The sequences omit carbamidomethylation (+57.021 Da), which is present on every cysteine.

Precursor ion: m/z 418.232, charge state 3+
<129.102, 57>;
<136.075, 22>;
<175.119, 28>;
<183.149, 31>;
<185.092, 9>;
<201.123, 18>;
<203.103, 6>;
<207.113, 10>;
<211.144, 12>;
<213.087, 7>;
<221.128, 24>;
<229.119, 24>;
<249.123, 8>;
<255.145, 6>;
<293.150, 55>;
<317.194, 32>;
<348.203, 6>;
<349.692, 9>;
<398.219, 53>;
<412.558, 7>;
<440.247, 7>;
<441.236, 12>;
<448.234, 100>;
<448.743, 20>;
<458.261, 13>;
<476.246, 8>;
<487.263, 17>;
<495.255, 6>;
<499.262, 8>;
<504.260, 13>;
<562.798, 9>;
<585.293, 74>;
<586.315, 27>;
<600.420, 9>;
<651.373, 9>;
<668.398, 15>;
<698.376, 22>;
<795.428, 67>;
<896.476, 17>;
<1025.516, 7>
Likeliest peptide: KVETPLHMAAR
Chance of being right: 99%
Next best: -
Formula: C54H93N17O15S
Taxon: Homo sapiens
Measured neutral mass: 1251.674 Da
Termini: one end was not made by the enzyme
Order not fixed by the main ion series: none
Explained peaks: 448.234 is y4, 585.293 is y5, 795.428 is y7, 293.150 is y5++, 398.219 is y7++, 317.194 is y3, 175.119 is y1, 229.119 is int. VE, 698.376 is y6, 448.743 is y8++, 201.123 is int. VE-CO, 896.476 is y8, 668.398 is b6, 458.261 is b4, 504.260 is y9-H2O++, 211.144 is b2-NH3, 441.236 is b4-NH3, 349.692 is y6++, 562.798 is y10++, 651.373 is b6-NH3, 412.558 is parent-NH3+++, 1025.516 is y9, 440.247 is b4-H2O, 348.203 is int. PLH

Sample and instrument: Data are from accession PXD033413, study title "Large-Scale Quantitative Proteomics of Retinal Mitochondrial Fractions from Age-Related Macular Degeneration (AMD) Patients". This sample is of Homo sapiens origin. Recorded for this sample: material: retinal pigment epithelium, organelle-enriched fraction; clinical group: early AMD (Minnesota Grading System stage 2). Cleaved with trypsin. The data come from Orbitrap Fusion Lumos.